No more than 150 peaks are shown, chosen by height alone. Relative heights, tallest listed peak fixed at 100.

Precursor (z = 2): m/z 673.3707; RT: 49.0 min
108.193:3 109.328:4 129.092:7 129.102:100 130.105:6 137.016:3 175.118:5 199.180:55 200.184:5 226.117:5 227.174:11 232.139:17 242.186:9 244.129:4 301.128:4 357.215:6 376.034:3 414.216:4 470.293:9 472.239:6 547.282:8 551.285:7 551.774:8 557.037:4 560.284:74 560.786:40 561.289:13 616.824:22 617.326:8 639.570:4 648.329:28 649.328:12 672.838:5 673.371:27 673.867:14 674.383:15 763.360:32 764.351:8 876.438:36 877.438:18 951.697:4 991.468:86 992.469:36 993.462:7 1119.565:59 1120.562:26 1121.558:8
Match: IIKDLDTSVEGR
Posterior probability: 0.99
Monoisotopic mass: 1344.7249 Da; Share of listed intensity explained: 78%; Source protein: Hypoxanthine phosphoribosyltransferase (BATR1942_18950, A0ABN3ZKK4); Residues: 81-92; Species: Bacillus atrophaeus; Observed mass: 1344.727 Da; Order not fixed by the main ion series: S8-E10
Assigned peaks: y1 at 175.118; y2 at 232.139; y5 at 547.282; y6 at 648.329; y7 at 763.360; y8 at 876.438; y9 at 991.468; y10 at 1119.565; y10^2 at 560.284; y11^2 at 616.824; b2 at 227.174; b4 at 470.293; y10-H2O^2 at 551.285; y10-NH3^2 at 551.774; a2 at 199.180; prec^2 at 673.371; int(IK) at 242.186; int(KD) at 244.129; int(KDLD) at 472.239; a2+i at 200.184; y10^2+i at 560.786; y10^2+2i at 561.289; y11^2+i at 617.326; y6+i at 649.328; prec^2+i at 673.867; y8+i at 877.438; y9+i at 992.469; y10+i at 1120.562; y10+2i at 1121.558

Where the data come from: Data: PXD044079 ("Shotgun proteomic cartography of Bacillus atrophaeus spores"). The sample was prepared from Bacillus atrophaeus ATCC 9372. Spore proteins briefly migrated on SDS-PAGE, excised as a single band, trypsin digested, and analysed by LC-MS/MS on a Q Exactive HF. Sample conditions: strain: ATCC 9372; material: spores; extract: SDS-PAGE single band, trypsin digest. Enzymatic digestion was performed using trypsin. MS instrument: Q Exactive HF.